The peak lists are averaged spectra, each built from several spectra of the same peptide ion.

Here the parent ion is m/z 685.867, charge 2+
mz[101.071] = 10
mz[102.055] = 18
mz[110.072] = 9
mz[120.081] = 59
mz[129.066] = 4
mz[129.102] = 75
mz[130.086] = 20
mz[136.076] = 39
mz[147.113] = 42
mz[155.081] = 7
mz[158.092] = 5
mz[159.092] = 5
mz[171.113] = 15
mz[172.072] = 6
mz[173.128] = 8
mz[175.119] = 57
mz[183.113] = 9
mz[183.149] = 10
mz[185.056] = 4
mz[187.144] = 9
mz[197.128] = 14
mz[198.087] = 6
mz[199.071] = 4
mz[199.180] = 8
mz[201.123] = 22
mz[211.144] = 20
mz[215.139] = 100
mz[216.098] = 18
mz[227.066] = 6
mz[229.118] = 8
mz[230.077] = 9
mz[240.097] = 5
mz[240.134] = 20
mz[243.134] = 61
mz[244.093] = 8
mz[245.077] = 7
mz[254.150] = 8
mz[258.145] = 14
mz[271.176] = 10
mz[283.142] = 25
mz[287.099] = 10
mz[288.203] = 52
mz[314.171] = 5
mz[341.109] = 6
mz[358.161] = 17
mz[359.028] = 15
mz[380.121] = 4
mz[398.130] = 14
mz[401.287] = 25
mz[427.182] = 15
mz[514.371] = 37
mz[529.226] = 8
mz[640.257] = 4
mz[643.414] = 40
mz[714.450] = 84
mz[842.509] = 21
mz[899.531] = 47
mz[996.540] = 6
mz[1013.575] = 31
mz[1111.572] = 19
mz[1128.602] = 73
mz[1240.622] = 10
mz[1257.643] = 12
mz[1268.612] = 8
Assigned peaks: 101.071 imm(Q), 102.055 imm(E), 158.092 y(1)-NH3, 172.072 internal-NG, 175.119 y(1), 215.139 a(2), 227.066 internal-ED-H2O, 230.077 internal-DN, 243.134 b(2), 245.077 internal-ED, 271.176 y(2)-NH3, 287.099 internal-DNG, 288.203 y(2), 314.171 internal-AEL, 358.161 b(3), 401.287 y(3), 514.371 y(4), 529.226 b(5), 640.257 b(6)-NH3, 643.414 y(5), 714.450 y(6), 842.509 y(7), 899.531 y(8), 996.540 y(9)-NH3, 1013.575 y(9), 1111.572 y(10)-NH3, 1128.602 y(10), 1240.622 y(11)-NH3, 1257.643 y(11)
Suggested sequence: LEDNGQAELILR
Match confidence: 99%
Modified residues: none
Molecular formula: C58H99N17O21
Calculated mass: 1369.7201 Da
Explained intensity: 59%
Species: Escherichia coli
Stretches of unproven order: none

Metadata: The specimen is from Escherichia coli. The spectra were recorded with HCD fragmentation.